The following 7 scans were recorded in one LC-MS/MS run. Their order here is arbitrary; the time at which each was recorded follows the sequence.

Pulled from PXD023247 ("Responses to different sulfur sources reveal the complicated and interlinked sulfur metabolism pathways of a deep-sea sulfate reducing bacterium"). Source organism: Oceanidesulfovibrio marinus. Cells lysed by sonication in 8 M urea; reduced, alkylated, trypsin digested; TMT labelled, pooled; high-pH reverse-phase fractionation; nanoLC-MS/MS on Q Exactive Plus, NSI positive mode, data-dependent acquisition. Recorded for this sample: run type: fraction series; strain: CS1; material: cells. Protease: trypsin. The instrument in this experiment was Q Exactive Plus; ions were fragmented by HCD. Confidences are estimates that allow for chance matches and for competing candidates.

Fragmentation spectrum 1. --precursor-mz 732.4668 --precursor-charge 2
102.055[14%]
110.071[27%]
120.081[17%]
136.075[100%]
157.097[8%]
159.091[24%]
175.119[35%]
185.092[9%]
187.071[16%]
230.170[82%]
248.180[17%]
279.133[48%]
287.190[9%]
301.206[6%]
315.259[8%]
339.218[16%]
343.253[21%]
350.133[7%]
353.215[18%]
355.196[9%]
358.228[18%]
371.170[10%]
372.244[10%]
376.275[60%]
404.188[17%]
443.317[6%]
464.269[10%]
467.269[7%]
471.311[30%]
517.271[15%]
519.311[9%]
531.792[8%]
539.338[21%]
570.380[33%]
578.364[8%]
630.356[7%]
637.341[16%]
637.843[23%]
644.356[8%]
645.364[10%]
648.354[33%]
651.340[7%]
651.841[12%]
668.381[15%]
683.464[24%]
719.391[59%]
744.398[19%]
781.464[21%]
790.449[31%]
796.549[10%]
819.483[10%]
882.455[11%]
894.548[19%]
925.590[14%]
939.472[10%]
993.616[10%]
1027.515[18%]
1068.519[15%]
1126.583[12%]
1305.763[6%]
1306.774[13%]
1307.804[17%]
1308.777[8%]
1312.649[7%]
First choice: (tmt)-GALVIIEYK(tmt)
Probability: 99%
Marked peaks:
102.055[14%] (immonium E)
110.071[27%] (?)
120.081[17%] (?)
136.075[100%] (immonium Y)
157.097[8%] (?)
159.091[24%] (?)
175.119[35%] (?)
185.092[9%] (?)
187.071[16%] (?)
230.170[82%] (whole tag)
248.180[17%] (?)
279.133[48%] (?)
287.190[9%] (b1)
301.206[6%] (?)
315.259[8%] (?)
339.218[16%] (?)
343.253[21%] (?)
350.133[7%] (?)
353.215[18%] (?)
355.196[9%] (?)
358.228[18%] (b2)
371.170[10%] (?)
372.244[10%] (?)
376.275[60%] (y1)
404.188[17%] (?)
443.317[6%] (a3)
464.269[10%] (?)
467.269[7%] (?)
471.311[30%] (b3)
517.271[15%] (?)
519.311[9%] (?)
531.792[8%] (?)
539.338[21%] (y2)
570.380[33%] (b4)
578.364[8%] (?)
630.356[7%] (?)
637.341[16%] (?)
637.843[23%] (?)
644.356[8%] (?)
645.364[10%] (?)
648.354[33%] (?)
651.340[7%] (?)
651.841[12%] (?)
668.381[15%] (y3)
683.464[24%] (b5)
719.391[59%] (?)
744.398[19%] (?)
781.464[21%] (y4)
790.449[31%] (?)
796.549[10%] (b6)
819.483[10%] (?)
882.455[11%] (?)
894.548[19%] (y5)
925.590[14%] (b7)
939.472[10%] (?)
993.616[10%] (y6)
1027.515[18%] (?)
1068.519[15%] (?)
1126.583[12%] (?)
1305.763[6%] (?)
1306.774[13%] (?)
1307.804[17%] (?)
1308.777[8%] (?)
1312.649[7%] (?)
RT: 48.1 min

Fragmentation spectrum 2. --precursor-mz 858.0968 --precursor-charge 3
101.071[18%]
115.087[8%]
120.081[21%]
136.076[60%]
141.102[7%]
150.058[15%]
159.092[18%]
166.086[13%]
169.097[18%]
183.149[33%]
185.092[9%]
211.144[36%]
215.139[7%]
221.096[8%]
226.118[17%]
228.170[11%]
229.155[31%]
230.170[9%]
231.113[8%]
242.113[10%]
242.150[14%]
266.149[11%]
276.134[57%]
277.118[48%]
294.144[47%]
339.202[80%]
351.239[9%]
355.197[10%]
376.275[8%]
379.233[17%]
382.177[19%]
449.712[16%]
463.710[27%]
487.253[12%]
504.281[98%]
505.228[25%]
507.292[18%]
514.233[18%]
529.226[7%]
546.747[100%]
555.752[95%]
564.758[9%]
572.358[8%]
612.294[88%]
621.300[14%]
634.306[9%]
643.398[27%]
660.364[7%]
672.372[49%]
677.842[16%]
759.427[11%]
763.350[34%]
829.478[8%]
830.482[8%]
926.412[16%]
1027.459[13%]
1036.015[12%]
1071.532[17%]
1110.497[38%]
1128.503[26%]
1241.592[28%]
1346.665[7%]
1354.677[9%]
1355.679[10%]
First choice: (tmt)-EGAM(ox)EYTTIISATASEPAPLQF
Probability: 99%
Marked peaks:
101.071[18%] (immonium Q)
115.087[8%] (?)
120.081[21%] (immonium F)
136.076[60%] (immonium Y)
141.102[7%] (?)
150.058[15%] (?)
159.092[18%] (?)
166.086[13%] (y1)
169.097[18%] (?)
183.149[33%] (?)
185.092[9%] (?)
211.144[36%] (?)
215.139[7%] (?)
221.096[8%] (?)
226.118[17%] (?)
228.170[11%] (?)
229.155[31%] (?)
230.170[9%] (whole tag)
231.113[8%] (?)
242.113[10%] (?)
242.150[14%] (?)
266.149[11%] (internal PAP)
276.134[57%] (y2-18)
277.118[48%] (y2-17)
294.144[47%] (y2)
339.202[80%] (internal PLQ)
351.239[9%] (?)
355.197[10%] (?)
376.275[8%] (?)
379.233[17%] (internal PAPL)
382.177[19%] (?)
449.712[16%] (?)
463.710[27%] (?)
487.253[12%] (y4-17)
504.281[98%] (y4)
505.228[25%] (?)
507.292[18%] (internal PAPLQ)
514.233[18%] (?)
529.226[7%] (?)
546.747[100%] (?)
555.752[95%] (?)
564.758[9%] (?)
572.358[8%] (?)
612.294[88%] (?)
621.300[14%] (?)
634.306[9%] (b4)
643.398[27%] (?)
660.364[7%] (?)
672.372[49%] (y6)
677.842[16%] (?)
759.427[11%] (?)
763.350[34%] (b5)
829.478[8%] (?)
830.482[8%] (?)
926.412[16%] (b6)
1027.459[13%] (b7)
1036.015[12%] (?)
1071.532[17%] (?)
1110.497[38%] (b8-18)
1128.503[26%] (b8)
1241.592[28%] (b9)
1346.665[7%] (?)
1354.677[9%] (b10)
1355.679[10%] (b10+i)
RT: 55.8 min

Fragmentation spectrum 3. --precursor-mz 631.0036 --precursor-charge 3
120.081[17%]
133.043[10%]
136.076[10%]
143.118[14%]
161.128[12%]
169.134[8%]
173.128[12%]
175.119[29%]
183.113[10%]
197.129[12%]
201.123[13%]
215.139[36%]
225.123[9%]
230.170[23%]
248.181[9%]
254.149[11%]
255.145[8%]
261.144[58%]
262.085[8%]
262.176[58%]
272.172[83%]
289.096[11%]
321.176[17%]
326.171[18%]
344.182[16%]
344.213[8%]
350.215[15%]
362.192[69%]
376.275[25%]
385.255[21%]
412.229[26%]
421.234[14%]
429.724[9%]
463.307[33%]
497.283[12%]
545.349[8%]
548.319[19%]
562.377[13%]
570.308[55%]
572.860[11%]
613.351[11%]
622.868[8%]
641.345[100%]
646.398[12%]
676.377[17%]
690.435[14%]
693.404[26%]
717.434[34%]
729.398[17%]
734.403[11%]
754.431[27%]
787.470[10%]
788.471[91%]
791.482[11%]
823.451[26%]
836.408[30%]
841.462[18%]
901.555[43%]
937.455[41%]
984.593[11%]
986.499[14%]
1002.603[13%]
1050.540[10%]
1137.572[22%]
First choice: (tmt)-GGPEAISLTC(cam)QYLPR
Probability: 99%
Marked peaks:
120.081[17%] (?)
133.043[10%] (immonium C(cam))
136.076[10%] (immonium Y)
143.118[14%] (?)
161.128[12%] (?)
169.134[8%] (?)
173.128[12%] (?)
175.119[29%] (y1)
183.113[10%] (?)
197.129[12%] (?)
201.123[13%] (?)
215.139[36%] (?)
225.123[9%] (?)
230.170[23%] (whole tag)
248.181[9%] (?)
254.149[11%] (?)
255.145[8%] (y2-17)
261.144[58%] (?)
262.085[8%] (?)
262.176[58%] (?)
272.172[83%] (y2)
289.096[11%] (?)
321.176[17%] (?)
326.171[18%] (?)
344.182[16%] (?)
344.213[8%] (b2)
350.215[15%] (?)
362.192[69%] (?)
376.275[25%] (?)
385.255[21%] (y3)
412.229[26%] (?)
421.234[14%] (?)
429.724[9%] (?)
463.307[33%] (?)
497.283[12%] (?)
545.349[8%] (?)
548.319[19%] (y4)
562.377[13%] (?)
570.308[55%] (b4)
572.860[11%] (?)
613.351[11%] (a5)
622.868[8%] (?)
641.345[100%] (b5)
646.398[12%] (?)
676.377[17%] (y5)
690.435[14%] (?)
693.404[26%] (?)
717.434[34%] (?)
729.398[17%] (?)
734.403[11%] (?)
754.431[27%] (b6)
787.470[10%] (?)
788.471[91%] (?)
791.482[11%] (?)
823.451[26%] (b7-18)
836.408[30%] (y6)
841.462[18%] (b7)
901.555[43%] (?)
937.455[41%] (y7)
984.593[11%] (?)
986.499[14%] (?)
1002.603[13%] (?)
1050.540[10%] (y8)
1137.572[22%] (y9)
RT: 41.5 min

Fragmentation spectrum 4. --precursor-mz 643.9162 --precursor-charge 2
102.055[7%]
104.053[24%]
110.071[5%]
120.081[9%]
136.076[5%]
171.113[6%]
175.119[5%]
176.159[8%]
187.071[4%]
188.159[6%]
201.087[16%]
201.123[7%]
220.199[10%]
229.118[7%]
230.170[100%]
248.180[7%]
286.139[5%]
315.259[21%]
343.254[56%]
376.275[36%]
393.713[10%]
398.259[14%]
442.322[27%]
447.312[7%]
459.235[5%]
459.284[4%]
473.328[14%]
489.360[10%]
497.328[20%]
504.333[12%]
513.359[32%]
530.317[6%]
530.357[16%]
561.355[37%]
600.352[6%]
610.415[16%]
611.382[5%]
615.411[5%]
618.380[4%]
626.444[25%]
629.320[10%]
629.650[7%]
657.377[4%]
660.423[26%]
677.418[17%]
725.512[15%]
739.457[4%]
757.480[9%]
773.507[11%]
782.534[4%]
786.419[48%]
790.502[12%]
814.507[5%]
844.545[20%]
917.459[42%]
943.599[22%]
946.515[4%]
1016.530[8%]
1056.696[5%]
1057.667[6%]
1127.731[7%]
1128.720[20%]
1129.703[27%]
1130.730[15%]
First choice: (tmt)-PAVIFGPK(tmt)
Probability: 99%
Marked peaks:
102.055[7%] (?)
104.053[24%] (?)
110.071[5%] (?)
120.081[9%] (immonium F)
136.076[5%] (?)
171.113[6%] (?)
175.119[5%] (?)
176.159[8%] (?)
187.071[4%] (?)
188.159[6%] (?)
201.087[16%] (?)
201.123[7%] (?)
220.199[10%] (?)
229.118[7%] (?)
230.170[100%] (whole tag)
248.180[7%] (?)
286.139[5%] (?)
315.259[21%] (?)
343.254[56%] (?)
376.275[36%] (y1)
393.713[10%] (?)
398.259[14%] (b2)
442.322[27%] (?)
447.312[7%] (?)
459.235[5%] (?)
459.284[4%] (?)
473.328[14%] (y2)
489.360[10%] (?)
497.328[20%] (b3)
504.333[12%] (?)
513.359[32%] (?)
530.317[6%] (?)
530.357[16%] (?)
561.355[37%] (?)
600.352[6%] (?)
610.415[16%] (b4)
611.382[5%] (?)
615.411[5%] (?)
618.380[4%] (?)
626.444[25%] (?)
629.320[10%] (?)
629.650[7%] (?)
657.377[4%] (?)
660.423[26%] (?)
677.418[17%] (y4)
725.512[15%] (?)
739.457[4%] (?)
757.480[9%] (b5)
773.507[11%] (?)
782.534[4%] (?)
786.419[48%] (?)
790.502[12%] (y5)
814.507[5%] (b6)
844.545[20%] (?)
917.459[42%] (?)
943.599[22%] (?)
946.515[4%] (?)
1016.530[8%] (?)
1056.696[5%] (?)
1057.667[6%] (?)
1127.731[7%] (?)
1128.720[20%] (?)
1129.703[27%] (?)
1130.730[15%] (?)
RT: 42.3 min

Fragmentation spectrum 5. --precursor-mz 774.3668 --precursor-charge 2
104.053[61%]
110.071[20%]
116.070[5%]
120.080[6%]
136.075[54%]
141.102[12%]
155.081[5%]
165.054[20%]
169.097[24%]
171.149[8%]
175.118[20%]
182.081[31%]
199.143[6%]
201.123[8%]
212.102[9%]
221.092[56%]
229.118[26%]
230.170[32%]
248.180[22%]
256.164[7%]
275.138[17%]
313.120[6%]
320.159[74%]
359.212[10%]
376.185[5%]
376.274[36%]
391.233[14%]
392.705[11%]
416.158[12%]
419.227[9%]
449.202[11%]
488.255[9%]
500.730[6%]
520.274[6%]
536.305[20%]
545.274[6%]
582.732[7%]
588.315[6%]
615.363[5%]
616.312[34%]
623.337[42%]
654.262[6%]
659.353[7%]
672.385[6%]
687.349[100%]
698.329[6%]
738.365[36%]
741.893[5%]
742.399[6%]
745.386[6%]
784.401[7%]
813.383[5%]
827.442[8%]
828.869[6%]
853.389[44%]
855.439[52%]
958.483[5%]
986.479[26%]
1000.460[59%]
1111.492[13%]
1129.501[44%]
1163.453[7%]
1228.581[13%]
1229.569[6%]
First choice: YGVVEFDDSC(cam)K(tmt)
Probability: 99%
Marked peaks:
104.053[61%] (?)
110.071[20%] (?)
116.070[5%] (?)
120.080[6%] (immonium F)
136.075[54%] (immonium Y)
141.102[12%] (?)
155.081[5%] (?)
165.054[20%] (?)
169.097[24%] (?)
171.149[8%] (internal VV-28)
175.118[20%] (?)
182.081[31%] (?)
199.143[6%] (internal VV)
201.123[8%] (internal VE-28)
212.102[9%] (?)
221.092[56%] (b2)
229.118[26%] (internal VE)
230.170[32%] (whole tag)
248.180[22%] (?)
256.164[7%] (internal GVV)
275.138[17%] (?)
313.120[6%] (?)
320.159[74%] (b3)
359.212[10%] (?)
376.185[5%] (internal VEF)
376.274[36%] (y1)
391.233[14%] (a4)
392.705[11%] (?)
416.158[12%] (?)
419.227[9%] (b4)
449.202[11%] (?)
488.255[9%] (?)
500.730[6%] (y6^2)
520.274[6%] (?)
536.305[20%] (y2)
545.274[6%] (?)
582.732[7%] (?)
588.315[6%] (?)
615.363[5%] (?)
616.312[34%] (?)
623.337[42%] (y3)
654.262[6%] (?)
659.353[7%] (?)
672.385[6%] (?)
687.349[100%] (?)
698.329[6%] (?)
738.365[36%] (y4)
741.893[5%] (?)
742.399[6%] (?)
745.386[6%] (?)
784.401[7%] (?)
813.383[5%] (?)
827.442[8%] (?)
828.869[6%] (?)
853.389[44%] (y5)
855.439[52%] (?)
958.483[5%] (?)
986.479[26%] (?)
1000.460[59%] (y6)
1111.492[13%] (y7-18)
1129.501[44%] (y7)
1163.453[7%] (?)
1228.581[13%] (?)
1229.569[6%] (?)
RT: 29.5 min

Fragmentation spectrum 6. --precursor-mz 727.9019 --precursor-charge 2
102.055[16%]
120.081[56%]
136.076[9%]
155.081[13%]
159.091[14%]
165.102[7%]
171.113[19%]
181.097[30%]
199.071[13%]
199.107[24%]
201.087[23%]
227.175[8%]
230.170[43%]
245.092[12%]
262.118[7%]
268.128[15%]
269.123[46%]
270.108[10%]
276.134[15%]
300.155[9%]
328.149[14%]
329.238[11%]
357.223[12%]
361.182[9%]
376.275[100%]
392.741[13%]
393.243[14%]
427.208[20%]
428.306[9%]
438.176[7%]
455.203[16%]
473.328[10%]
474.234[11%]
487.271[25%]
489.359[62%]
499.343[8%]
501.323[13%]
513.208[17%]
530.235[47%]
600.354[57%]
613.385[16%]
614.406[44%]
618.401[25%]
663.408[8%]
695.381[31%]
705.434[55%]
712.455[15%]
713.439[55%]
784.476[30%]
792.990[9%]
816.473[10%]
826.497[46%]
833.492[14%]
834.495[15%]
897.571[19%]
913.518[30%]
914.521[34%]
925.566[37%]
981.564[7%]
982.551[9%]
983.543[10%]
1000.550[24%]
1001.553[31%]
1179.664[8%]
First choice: (tmt)-VVANVGGVPGNWG
Probability: 99%
Marked peaks:
102.055[16%] (?)
120.081[56%] (?)
136.076[9%] (?)
155.081[13%] (?)
159.091[14%] (immonium W)
165.102[7%] (?)
171.113[19%] (?)
181.097[30%] (?)
199.071[13%] (?)
199.107[24%] (?)
201.087[23%] (?)
227.175[8%] (?)
230.170[43%] (whole tag)
245.092[12%] (?)
262.118[7%] (y2)
268.128[15%] (?)
269.123[46%] (?)
270.108[10%] (?)
276.134[15%] (?)
300.155[9%] (?)
328.149[14%] (?)
329.238[11%] (b1)
357.223[12%] (?)
361.182[9%] (?)
376.275[100%] (?)
392.741[13%] (?)
393.243[14%] (?)
427.208[20%] (?)
428.306[9%] (b2)
438.176[7%] (?)
455.203[16%] (?)
473.328[10%] (?)
474.234[11%] (?)
487.271[25%] (?)
489.359[62%] (?)
499.343[8%] (b3)
501.323[13%] (?)
513.208[17%] (y5-17)
530.235[47%] (y5)
600.354[57%] (?)
613.385[16%] (b4)
614.406[44%] (?)
618.401[25%] (?)
663.408[8%] (?)
695.381[31%] (?)
705.434[55%] (?)
712.455[15%] (b5)
713.439[55%] (?)
784.476[30%] (?)
792.990[9%] (?)
816.473[10%] (?)
826.497[46%] (b7)
833.492[14%] (?)
834.495[15%] (?)
897.571[19%] (a8)
913.518[30%] (?)
914.521[34%] (?)
925.566[37%] (b8)
981.564[7%] (?)
982.551[9%] (?)
983.543[10%] (?)
1000.550[24%] (?)
1001.553[31%] (?)
1179.664[8%] (?)
RT: 44.2 min

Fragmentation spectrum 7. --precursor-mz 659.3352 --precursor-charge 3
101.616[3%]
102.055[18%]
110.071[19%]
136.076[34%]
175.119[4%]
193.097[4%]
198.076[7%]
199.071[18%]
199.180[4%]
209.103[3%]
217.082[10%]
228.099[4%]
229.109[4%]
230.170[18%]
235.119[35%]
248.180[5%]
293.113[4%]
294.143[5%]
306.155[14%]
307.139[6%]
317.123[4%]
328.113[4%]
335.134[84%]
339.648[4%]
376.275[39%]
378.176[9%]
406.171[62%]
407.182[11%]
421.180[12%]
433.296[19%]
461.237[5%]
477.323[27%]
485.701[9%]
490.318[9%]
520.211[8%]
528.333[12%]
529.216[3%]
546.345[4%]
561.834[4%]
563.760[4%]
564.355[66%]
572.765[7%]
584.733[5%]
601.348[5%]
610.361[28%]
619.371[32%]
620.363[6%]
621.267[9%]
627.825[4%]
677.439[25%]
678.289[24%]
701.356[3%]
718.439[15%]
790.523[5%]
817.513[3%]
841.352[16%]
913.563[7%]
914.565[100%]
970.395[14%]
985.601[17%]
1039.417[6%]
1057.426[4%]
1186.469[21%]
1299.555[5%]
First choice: (tmt)-C(cam)AC(cam)GYESELLSTK(tmt)
Probability: 99%
Marked peaks:
101.616[3%] (?)
102.055[18%] (immonium E)
110.071[19%] (?)
136.076[34%] (immonium Y)
175.119[4%] (?)
193.097[4%] (?)
198.076[7%] (?)
199.071[18%] (?)
199.180[4%] (?)
209.103[3%] (?)
217.082[10%] (?)
228.099[4%] (?)
229.109[4%] (?)
230.170[18%] (whole tag)
235.119[35%] (?)
248.180[5%] (?)
293.113[4%] (?)
294.143[5%] (?)
306.155[14%] (?)
307.139[6%] (?)
317.123[4%] (?)
328.113[4%] (?)
335.134[84%] (?)
339.648[4%] (?)
376.275[39%] (y1)
378.176[9%] (?)
406.171[62%] (?)
407.182[11%] (?)
421.180[12%] (?)
433.296[19%] (?)
461.237[5%] (b2)
477.323[27%] (y2)
485.701[9%] (?)
490.318[9%] (?)
520.211[8%] (?)
528.333[12%] (?)
529.216[3%] (?)
546.345[4%] (y3-18)
561.834[4%] (?)
563.760[4%] (?)
564.355[66%] (y3)
572.765[7%] (?)
584.733[5%] (?)
601.348[5%] (?)
610.361[28%] (?)
619.371[32%] (?)
620.363[6%] (?)
621.267[9%] (b3)
627.825[4%] (?)
677.439[25%] (y4)
678.289[24%] (b4)
701.356[3%] (?)
718.439[15%] (?)
790.523[5%] (y5)
817.513[3%] (?)
841.352[16%] (b5)
913.563[7%] (?)
914.565[100%] (?)
970.395[14%] (b6)
985.601[17%] (?)
1039.417[6%] (b7-18)
1057.426[4%] (b7)
1186.469[21%] (b8)
1299.555[5%] (b9)
RT: 35.5 min